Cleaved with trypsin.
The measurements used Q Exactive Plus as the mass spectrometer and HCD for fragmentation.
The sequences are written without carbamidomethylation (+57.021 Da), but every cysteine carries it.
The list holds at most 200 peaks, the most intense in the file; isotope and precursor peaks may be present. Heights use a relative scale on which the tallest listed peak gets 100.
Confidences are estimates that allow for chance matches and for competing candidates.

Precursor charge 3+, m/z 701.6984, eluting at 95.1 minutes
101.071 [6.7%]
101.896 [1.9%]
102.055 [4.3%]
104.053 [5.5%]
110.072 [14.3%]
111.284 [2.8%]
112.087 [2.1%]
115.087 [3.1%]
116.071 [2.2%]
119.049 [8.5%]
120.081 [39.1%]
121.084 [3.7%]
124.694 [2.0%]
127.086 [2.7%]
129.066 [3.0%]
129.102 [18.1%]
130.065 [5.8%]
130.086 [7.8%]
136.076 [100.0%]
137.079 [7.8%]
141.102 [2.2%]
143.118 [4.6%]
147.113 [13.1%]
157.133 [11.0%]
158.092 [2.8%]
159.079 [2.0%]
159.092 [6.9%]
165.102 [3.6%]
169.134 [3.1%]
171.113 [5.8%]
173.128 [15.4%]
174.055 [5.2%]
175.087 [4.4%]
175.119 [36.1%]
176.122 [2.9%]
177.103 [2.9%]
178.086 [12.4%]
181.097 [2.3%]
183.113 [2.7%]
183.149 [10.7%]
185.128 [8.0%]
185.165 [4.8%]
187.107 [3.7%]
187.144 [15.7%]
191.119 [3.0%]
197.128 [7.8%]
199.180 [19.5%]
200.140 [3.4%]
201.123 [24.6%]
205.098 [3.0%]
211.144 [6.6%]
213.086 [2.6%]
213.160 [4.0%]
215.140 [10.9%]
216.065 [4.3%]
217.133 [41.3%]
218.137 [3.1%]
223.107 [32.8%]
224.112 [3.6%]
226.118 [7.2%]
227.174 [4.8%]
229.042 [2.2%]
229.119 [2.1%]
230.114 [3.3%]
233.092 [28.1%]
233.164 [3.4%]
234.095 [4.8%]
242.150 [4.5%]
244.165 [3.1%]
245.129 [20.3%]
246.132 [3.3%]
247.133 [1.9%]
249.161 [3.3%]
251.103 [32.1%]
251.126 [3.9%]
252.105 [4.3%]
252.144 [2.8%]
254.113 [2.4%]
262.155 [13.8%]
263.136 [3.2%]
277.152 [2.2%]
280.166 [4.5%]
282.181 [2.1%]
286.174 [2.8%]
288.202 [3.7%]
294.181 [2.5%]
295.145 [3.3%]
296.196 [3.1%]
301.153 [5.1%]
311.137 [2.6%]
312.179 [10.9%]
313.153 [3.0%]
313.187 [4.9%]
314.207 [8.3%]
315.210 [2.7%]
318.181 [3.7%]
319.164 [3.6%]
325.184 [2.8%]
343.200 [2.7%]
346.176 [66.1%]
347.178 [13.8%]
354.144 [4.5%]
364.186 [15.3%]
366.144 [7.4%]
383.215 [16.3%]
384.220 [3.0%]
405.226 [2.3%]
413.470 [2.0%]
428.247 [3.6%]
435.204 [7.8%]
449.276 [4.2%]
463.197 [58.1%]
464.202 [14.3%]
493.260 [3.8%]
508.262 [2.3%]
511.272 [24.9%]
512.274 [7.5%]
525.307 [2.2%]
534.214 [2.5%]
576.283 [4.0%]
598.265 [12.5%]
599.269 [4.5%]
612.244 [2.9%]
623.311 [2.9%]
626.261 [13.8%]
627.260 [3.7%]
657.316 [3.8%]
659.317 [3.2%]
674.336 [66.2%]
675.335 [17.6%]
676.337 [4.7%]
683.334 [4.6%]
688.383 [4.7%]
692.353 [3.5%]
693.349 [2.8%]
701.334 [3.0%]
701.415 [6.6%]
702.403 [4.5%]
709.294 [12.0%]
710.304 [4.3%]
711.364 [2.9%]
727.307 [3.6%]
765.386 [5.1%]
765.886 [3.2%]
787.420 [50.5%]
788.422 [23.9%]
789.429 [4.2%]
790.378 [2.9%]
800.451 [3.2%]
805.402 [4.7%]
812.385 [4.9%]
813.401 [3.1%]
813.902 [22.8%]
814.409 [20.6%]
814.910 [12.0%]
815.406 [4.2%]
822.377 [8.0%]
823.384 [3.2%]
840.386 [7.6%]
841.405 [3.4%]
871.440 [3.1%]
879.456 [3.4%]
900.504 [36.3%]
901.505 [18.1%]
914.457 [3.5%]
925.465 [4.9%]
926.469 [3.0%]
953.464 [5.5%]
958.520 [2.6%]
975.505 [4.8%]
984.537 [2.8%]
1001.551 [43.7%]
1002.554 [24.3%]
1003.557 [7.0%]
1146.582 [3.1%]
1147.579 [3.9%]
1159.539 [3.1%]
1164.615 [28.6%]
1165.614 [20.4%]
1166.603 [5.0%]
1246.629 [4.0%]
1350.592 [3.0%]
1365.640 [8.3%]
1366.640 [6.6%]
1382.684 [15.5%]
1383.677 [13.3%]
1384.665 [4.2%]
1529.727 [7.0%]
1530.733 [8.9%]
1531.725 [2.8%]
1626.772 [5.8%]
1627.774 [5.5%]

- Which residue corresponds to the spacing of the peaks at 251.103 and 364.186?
  They sit 113.083 apart, and that matches leucine or isoleucine (L/I) (residue mass 113.084).

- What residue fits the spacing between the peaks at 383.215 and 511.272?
  gap=128.057; residue=glutamine (Q); residue mass=128.059

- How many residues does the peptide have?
  Length: 16 residues.

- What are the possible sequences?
  1. YSLLPFW[Dioxidation]YTLLYQAHR (prob. 0.90)

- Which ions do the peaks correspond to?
  imm(Q) at 101.071, imm(H) at 110.072, imm(R-NH3) at 112.087, imm(F) at 120.081, imm(F) M+1 at 121.084, imm(Y) at 136.076, imm(Y) M+1 at 137.079, y1-NH3 at 158.092, imm(W) at 159.092, SL-CO internal at 173.128, y1 at 175.119, y1 M+1 at 176.122, SL-H2O internal at 183.113, LP-CO internal at 183.149, TL-CO internal at 187.144, TL-H2O internal at 197.128, LL-CO internal at 199.180, SL internal at 201.123, LP internal at 211.144, TL internal at 215.140, PF-CO internal at 217.133, PF-CO internal M+1 at 218.137, a2 at 223.107, a2 M+1 at 224.112, LL internal at 227.174, b2-H2O at 233.092, b2-H2O M+1 at 234.095, PF internal at 245.129, PF internal M+1 at 246.132, LY-CO internal at 249.161, b2 at 251.103, b2 M+1 at 252.105, LY internal at 277.152, SLL-H2O internal at 296.196, y2 at 312.179, SLL internal at 314.207, SLL internal M+1 at 315.210, b3-H2O at 346.176, b3-H2O M+1 at 347.178, b3 at 364.186, FW[Dioxidation] internal at 366.144, y3 at 383.215, y3 M+1 at 384.220, PFW[Dioxidation] internal at 463.197, PFW[Dioxidation] internal M+1 at 464.202, y4-H2O at 493.260, y4 at 511.272, y4 M+1 at 512.274, LPFW[Dioxidation] internal at 576.283, PFW[Dioxidation]Y internal at 626.261, PFW[Dioxidation]Y internal M+1 at 627.260, y5-NH3 at 657.316, y5 at 674.336, y5 M+1 at 675.335, y5 M+2 at 676.337, y10-NH3^2+ at 683.334, PFW[Dioxidation]YT internal at 727.307, y11^2+ at 765.386, y11^2+ M+1 at 765.886, y6 at 787.420, y6 M+1 at 788.422, y6 M+2 at 789.429, y12^2+ at 813.902, y12^2+ M+1 at 814.409, y12^2+ M+2 at 814.910, y12^2+ M+3 at 815.406, y7 at 900.504, y7 M+1 at 901.505, y8 at 1001.551, y8 M+1 at 1002.554, y8 M+2 at 1003.557, y9-NH3 at 1147.579, y9 at 1164.615, y9 M+1 at 1165.614, y10 at 1382.684, y10 M+1 at 1383.677